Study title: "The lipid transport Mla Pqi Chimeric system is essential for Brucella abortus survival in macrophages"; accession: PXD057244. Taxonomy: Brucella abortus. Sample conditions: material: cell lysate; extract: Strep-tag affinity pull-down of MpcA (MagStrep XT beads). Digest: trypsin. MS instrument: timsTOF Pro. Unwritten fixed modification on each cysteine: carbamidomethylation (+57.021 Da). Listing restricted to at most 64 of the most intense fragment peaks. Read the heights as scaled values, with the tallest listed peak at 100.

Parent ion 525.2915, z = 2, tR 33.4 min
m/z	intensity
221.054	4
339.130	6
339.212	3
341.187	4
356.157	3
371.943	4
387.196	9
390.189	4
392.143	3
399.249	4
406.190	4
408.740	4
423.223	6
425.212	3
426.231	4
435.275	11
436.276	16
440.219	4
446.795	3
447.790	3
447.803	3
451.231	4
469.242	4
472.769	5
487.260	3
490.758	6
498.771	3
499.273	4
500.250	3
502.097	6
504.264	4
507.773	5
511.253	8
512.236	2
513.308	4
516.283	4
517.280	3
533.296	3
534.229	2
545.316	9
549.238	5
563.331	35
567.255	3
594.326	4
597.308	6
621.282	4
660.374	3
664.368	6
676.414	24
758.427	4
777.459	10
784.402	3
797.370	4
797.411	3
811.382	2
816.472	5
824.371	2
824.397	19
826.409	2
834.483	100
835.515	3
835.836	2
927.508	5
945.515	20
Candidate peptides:
1) SQGTLQLFR, probability 99%
Molecular formula: C46H76N14O14; Monoisotopic mass: 1048.5665 Da; Precursor error: +1.8 ppm; Matched intensity: 53%; Source protein: D-amino acid dehydrogenase (dadA, Q579E2); Position in protein: 134-142; Taxon: Brucella abortus; Observed mass: 1048.568 Da
Fragment annotation:
221.054	4	unknown
339.130	6	unknown
339.212	3	unknown
341.187	4	unknown
356.157	3	b4-H2O
371.943	4	unknown
387.196	9	unknown
390.189	4	unknown
392.143	3	unknown
399.249	4	unknown
406.190	4	unknown
408.740	4	y7-H2O²⁺
423.223	6	unknown
425.212	3	unknown
426.231	4	unknown
435.275	11	y3
436.276	16	unknown
440.219	4	unknown
446.795	3	unknown
447.790	3	unknown
447.803	3	unknown
451.231	4	unknown
469.242	4	b5-H2O
472.769	5	y8-H2O²⁺
487.260	3	b5
490.758	6	unknown
498.771	3	unknown
499.273	4	unknown
500.250	3	unknown
502.097	6	unknown
504.264	4	unknown
507.773	5	unknown
511.253	8	unknown
512.236	2	unknown
513.308	4	unknown
516.283	4	p-H2O²⁺
517.280	3	unknown
533.296	3	unknown
534.229	2	unknown
545.316	9	y4-H2O
549.238	5	unknown
563.331	35	y4
567.255	3	unknown
594.326	4	unknown
597.308	6	b6-H2O
621.282	4	unknown
660.374	3	unknown
664.368	6	unknown
676.414	24	y5
758.427	4	unknown
777.459	10	y6
784.402	3	unknown
797.370	4	unknown
797.411	3	unknown
811.382	2	unknown
816.472	5	y7-H2O
824.371	2	unknown
824.397	19	unknown
826.409	2	unknown
834.483	100	y7
835.515	3	unknown
835.836	2	unknown
927.508	5	unknown
945.515	20	y8-NH3